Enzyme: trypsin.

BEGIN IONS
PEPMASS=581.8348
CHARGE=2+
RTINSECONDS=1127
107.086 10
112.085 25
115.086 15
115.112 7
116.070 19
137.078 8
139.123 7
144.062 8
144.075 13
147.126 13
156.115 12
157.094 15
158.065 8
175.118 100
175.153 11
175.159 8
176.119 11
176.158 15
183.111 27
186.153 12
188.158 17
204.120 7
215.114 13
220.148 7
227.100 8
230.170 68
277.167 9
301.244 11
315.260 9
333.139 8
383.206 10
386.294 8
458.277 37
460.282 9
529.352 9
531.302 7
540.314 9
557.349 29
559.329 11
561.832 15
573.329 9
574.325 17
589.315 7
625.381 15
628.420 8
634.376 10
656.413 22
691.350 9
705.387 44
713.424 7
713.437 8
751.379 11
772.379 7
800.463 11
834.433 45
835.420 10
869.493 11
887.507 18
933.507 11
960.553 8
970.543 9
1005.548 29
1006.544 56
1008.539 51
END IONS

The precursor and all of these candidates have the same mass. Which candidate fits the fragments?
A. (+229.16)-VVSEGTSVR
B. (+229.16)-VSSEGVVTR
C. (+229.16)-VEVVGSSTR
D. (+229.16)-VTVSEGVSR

Select C ((+229.16)-VEVVGSSTR).

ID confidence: 99%
Fragment assignments:
y1	175.118
y7	705.387
y8	834.433
b2	458.277
b3	557.349
b4	656.413
b5	713.437
b6	800.463
b7	887.507
b7-H2O	869.493
b8-H2O	970.543
a1	301.244
a3	529.352
a4	628.420
precursor-NH3++	573.329
internal GSST	333.139
immonium R-NH3	112.085
cleaved tag	230.170
y1 M+1	176.119